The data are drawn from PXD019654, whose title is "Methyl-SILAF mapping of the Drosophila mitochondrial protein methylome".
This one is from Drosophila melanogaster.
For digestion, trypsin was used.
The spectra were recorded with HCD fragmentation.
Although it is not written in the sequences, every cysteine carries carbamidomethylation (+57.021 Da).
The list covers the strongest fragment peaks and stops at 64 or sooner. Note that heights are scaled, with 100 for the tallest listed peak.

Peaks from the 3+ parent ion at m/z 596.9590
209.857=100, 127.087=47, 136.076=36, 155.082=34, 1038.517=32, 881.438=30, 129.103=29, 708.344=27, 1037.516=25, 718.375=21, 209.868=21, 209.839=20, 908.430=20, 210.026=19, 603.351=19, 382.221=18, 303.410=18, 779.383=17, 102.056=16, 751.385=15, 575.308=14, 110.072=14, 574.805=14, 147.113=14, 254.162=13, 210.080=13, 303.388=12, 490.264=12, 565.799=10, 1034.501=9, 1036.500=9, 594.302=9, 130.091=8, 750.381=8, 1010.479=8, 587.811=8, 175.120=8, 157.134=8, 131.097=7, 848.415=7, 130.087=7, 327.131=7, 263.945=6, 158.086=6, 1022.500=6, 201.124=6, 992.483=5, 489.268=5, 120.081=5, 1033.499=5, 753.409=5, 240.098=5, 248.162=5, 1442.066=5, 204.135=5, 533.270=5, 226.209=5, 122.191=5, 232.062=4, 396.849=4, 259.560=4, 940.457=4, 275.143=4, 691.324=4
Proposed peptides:
#1 RPQPDNAEYDINQTK [secure, 99%]
Modified residues: none
Mass error: +6.3 ppm
Intensity explained: 37%
Bonds covered: 11 of 14
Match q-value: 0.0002
Protein match: HL04814p (slf, Q8SZK9)
Location: 168-182
Observed mass: 1787.855 Da
Residues whose order the peaks leave open: R1-P2, P4-D5, N12-Q13
Ion assignments: 102.056 (imm E); 129.103 (y1-H2O+); 130.087 (y1-NH3+); 136.076 (imm Y); 147.113 (y1+); 248.162 (y2+); 254.162 (b2+); 327.131 (PDN internal); 382.221 (b3+); 490.264 (y4+); 594.302 (b5+); 603.351 (y5+); 691.324 (b6-NH3+); 708.344 (b6+); 718.375 (y6+); 751.385 (a7+); 779.383 (b7+); 881.438 (y7+); 908.430 (b8+); 1010.479 (y8+)